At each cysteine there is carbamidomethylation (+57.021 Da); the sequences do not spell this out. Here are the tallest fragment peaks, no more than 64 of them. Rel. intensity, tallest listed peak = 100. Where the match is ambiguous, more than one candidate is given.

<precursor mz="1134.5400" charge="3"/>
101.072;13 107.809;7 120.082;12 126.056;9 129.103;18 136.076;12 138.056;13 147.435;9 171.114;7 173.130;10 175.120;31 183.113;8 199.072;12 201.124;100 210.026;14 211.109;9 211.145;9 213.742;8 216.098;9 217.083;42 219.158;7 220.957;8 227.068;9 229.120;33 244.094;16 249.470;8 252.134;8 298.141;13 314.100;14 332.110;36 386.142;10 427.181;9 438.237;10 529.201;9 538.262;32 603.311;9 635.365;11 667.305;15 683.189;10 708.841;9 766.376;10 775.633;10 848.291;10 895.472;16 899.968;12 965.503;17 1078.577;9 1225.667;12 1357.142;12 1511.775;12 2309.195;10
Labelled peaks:
175.12: y1 +R
538.26: y4 +SFE
667.31: y5 +E
766.38: y6 +V
965.50: y8 +AK
1078.58: y9 +L
1225.67: y10 +F
1511.78: y13 +ASQ
899.97: y16++ +ASQ(+0.98)
229.12: b2 +DI
211.11: b2-H2O
298.14: b3-H2O
427.18: b4-H2O
201.12: a2
199.07: int SE-H2O
216.10: int QS
217.08: int SE
244.09: int DQ
314.10: int SED-H2O
332.11: int SED
101.07: imm. Q
120.08: imm. F
Best match: DISEDQSSAEQTQALASQ(+0.98)ASQFLAKVESFER [30%]; or DISEDQSSAEQTQALASQASQFLAKVESFER isolated at M+1 [20%]; or DISEDQ(+0.98)SSAEQTQALASQASQFLAKVESFER [10%]; or DISEDQSSAEQTQ(+0.98)ALASQASQFLAKVESFER [10%]
Measured neutral mass: 3400.598 Da

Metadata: The material is from Homo sapiens. Sample details: material: peripheral blood mononuclear cells; treatment: untreated control; extract: nuclear proteins; method: Q Exactive LC-MS/MS. Enzymatic digestion was performed using trypsin. Fragment ions were generated by HCD.